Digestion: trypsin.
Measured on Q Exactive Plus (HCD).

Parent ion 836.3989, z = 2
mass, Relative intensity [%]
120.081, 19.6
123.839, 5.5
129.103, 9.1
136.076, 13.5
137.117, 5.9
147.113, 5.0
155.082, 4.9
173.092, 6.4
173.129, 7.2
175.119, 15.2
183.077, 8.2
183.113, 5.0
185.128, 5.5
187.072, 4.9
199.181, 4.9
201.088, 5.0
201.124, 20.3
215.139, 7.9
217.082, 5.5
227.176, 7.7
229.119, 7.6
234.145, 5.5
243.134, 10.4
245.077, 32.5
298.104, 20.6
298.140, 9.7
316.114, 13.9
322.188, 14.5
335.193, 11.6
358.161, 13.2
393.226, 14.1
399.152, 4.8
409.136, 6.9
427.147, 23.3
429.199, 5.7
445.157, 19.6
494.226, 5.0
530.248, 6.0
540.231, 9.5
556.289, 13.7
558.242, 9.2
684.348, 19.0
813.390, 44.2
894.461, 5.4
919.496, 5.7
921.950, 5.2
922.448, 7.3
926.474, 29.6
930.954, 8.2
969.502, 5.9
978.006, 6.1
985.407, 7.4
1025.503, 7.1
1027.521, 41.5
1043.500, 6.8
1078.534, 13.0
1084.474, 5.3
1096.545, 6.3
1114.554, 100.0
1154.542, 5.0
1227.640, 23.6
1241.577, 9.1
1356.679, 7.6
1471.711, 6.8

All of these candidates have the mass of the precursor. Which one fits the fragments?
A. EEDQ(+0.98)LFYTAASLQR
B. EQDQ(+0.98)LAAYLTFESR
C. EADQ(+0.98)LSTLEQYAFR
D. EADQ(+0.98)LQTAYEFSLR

The answer is C, EADQ(+0.98)LSTLEQYAFR.

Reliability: 99%
Labelled peaks: 120.081 imm. F | 136.076 imm. Y | 173.092 a2 | 173.129 internal-LS-CO | 175.119 y1 | 183.077 b2-H2O | 183.113 internal-LS-H2O | 187.072 internal-AD | 201.088 b2 | 201.124 internal-LS | 215.139 internal-TL | 217.082 internal-DQ(+0.98)-CO | 243.134 internal-Q(+0.98)L | 245.077 internal-DQ(+0.98) | 298.104 b3-H2O | 316.114 b3 | 322.188 y2 | 358.161 internal-DQ(+0.98)L | 393.226 y3 | 427.147 b4-H2O | 429.199 internal-ADQ(+0.98)L | 445.157 b4 | 530.248 a5 | 540.231 b5-H2O | 556.289 y4 | 558.242 b5 | 684.348 y5 | 813.390 y6 | 926.474 y7 | 1027.521 y8 | 1096.545 y9-H2O | 1114.554 y9 | 1227.640 y10 | 1356.679 y11 | 1471.711 y12